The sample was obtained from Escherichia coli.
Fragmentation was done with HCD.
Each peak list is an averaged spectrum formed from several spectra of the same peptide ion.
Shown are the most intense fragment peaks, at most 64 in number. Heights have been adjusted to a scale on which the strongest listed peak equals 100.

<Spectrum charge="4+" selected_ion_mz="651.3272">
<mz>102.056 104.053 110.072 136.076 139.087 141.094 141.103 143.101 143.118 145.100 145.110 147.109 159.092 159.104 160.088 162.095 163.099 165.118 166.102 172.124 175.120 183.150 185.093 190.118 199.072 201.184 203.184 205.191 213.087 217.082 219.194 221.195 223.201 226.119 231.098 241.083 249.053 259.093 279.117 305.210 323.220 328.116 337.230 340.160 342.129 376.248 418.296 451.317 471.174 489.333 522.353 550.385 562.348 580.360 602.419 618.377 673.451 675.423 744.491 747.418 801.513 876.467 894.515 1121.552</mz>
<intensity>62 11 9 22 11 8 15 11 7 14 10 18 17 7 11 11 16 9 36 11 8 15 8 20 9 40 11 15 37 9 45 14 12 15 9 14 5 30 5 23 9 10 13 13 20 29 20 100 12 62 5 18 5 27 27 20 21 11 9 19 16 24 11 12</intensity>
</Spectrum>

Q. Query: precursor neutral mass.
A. Evaluating 4 × (m/z − 1.00728) gives 2601.280 Da.

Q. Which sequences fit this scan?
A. [iTRAQ8plex]-ALEEEFDTEIPDEEAEK[iTRAQ8plex], high, 99%

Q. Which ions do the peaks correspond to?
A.
102.056,immonium E
305.210,whole tag
342.129,internal-PDE
376.248,b1
451.317,y1
471.174,internal-PDEE
489.333,b2
562.348,y2-H2O
580.360,y2
618.377,b3
747.418,b4
876.467,b5
1121.552,y7

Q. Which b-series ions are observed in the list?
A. b1, b2, b3, b4 and b5.

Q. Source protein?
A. Acyl carrier protein (acpP, P0A6A8), residues 46 to 62.

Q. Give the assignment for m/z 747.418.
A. That's b4 at m/z 747.418, in other words the first 4 residues (ALEE), charge 1+.

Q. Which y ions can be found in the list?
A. y1, y2 and y7.